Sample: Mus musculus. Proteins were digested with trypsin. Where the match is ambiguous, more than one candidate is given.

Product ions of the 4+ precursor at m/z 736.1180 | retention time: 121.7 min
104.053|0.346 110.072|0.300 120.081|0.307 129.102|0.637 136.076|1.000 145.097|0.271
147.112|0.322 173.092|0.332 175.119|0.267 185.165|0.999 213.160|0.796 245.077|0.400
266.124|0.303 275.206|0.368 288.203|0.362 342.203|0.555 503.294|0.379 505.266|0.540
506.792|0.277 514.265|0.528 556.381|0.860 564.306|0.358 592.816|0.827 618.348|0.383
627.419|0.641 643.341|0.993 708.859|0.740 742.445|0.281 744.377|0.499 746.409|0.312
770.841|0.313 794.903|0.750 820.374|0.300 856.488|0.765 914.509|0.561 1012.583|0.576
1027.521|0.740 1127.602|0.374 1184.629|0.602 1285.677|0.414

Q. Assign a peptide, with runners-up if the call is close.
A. IVEYLQSYDEITAMTGDGVNDAPALKK (confident, 99%)

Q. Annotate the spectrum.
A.
ion	m/z
imm M	104.053
y1-H2O	129.102
imm Y	136.076
internal TA-CO	145.097
y1	147.112
internal TA	173.092
a2	185.165
b2	213.160
internal DE	245.077
y2	275.206
b3	342.203
b4	505.266
y10²⁺	506.792
y5	556.381
y11²⁺	564.306
y12²⁺	592.816
b5	618.348
y6	627.419
y13²⁺	643.341
y14²⁺	708.859
y7	742.445
y15²⁺	744.377
b6	746.409
y16²⁺	794.903
y8	856.488
y10	1012.583
y11	1127.602
y12	1184.629
y13	1285.677

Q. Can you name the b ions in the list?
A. b2, b3, b4, b5 and b6.

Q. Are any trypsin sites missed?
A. Yes, 1: after K26.